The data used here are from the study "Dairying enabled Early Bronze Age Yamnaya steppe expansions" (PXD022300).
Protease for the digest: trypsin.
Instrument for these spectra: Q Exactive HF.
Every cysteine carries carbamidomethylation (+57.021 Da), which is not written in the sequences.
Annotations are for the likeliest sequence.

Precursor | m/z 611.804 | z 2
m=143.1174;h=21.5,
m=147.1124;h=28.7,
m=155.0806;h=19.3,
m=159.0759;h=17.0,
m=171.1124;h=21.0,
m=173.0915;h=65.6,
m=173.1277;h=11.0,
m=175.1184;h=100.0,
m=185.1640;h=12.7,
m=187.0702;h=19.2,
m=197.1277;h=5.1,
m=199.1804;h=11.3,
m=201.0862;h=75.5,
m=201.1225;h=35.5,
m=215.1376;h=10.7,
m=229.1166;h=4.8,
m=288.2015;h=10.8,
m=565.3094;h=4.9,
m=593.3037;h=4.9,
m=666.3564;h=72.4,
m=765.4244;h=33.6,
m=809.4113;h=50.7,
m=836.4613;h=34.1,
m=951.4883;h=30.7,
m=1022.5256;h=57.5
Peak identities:
mz,ion
175.1184,y1 +R
288.2015,y2 +L
565.3094,y4 +NY
666.3564,y5 +T
765.4244,y6 +V
836.4613,y7 +A
951.4883,y8 +D
1022.5256,y9 +A
201.0862,b2 +AE
173.0915,a2
143.1174,internal AV-28
159.0759,internal AD-28
171.1124,internal AV
173.1277,internal VT-28
187.0702,internal AD
201.1225,internal VT
ID: AEADAVTNYLR, probability 99%
PTMs: none; Formula: C52H83N15O19; Backbone bonds with an ion: 8 of 10; Measured neutral mass: 1221.593 Da